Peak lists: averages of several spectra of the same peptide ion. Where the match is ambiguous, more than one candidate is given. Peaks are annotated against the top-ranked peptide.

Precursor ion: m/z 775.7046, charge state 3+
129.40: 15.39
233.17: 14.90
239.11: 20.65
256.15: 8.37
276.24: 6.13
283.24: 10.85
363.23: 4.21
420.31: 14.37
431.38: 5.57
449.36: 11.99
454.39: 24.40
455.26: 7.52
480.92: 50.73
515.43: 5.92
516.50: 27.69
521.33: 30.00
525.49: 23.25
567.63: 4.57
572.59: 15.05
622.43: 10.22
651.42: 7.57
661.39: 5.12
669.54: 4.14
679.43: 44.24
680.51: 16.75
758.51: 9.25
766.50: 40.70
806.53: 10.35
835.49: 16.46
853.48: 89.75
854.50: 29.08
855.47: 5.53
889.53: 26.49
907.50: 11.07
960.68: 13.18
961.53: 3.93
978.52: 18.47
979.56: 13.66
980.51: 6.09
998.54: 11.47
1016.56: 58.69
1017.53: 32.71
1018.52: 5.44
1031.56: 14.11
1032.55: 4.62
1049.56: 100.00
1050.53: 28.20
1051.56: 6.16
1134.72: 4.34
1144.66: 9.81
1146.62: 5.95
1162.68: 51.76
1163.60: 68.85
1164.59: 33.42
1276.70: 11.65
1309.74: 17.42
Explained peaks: y3 at 363.23; y4 at 420.31; y5 at 521.33; y6 at 622.43; y7 at 679.43; y8 at 766.50; y9 at 853.48; y10 at 1016.56; y11 at 1163.60; y12 at 1276.70; b2 at 239.11; b4 at 449.36; b8 at 806.53; b9 at 907.50; b9^2 at 454.39; b10 at 978.52; b11 at 1049.56; b11^2 at 525.49; b12 at 1162.68; b13 at 1309.74; y7-H2O at 661.39; y9-H2O at 835.49; y10-H2O at 998.54; y11-NH3 at 1146.62; b4-H2O at 431.38; b9-H2O at 889.53; b11-H2O at 1031.56; b11-H2O^2 at 516.50; b12-H2O at 1144.66; y7 M+1 at 680.51; y9 M+1 at 854.50; b10 M+1 at 979.56; y10 M+1 at 1017.53; b11 M+1 at 1050.53; y11 M+1 at 1164.59
Peptide call: HTPIGQGDTAALFYSSGTTGESK (0.99)
Mods: none; Theoretical neutral mass: 2324.0921 Da; Backbone bonds with an ion: 15 of 22; Residues whose order the peaks leave open: H1-T2, P3-I4, G5-D8, E21-K23

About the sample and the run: Species sampled: Zea mays. Frag. method: HCD. Fragments were measured at unit resolution, so match them within 0.5 m/z.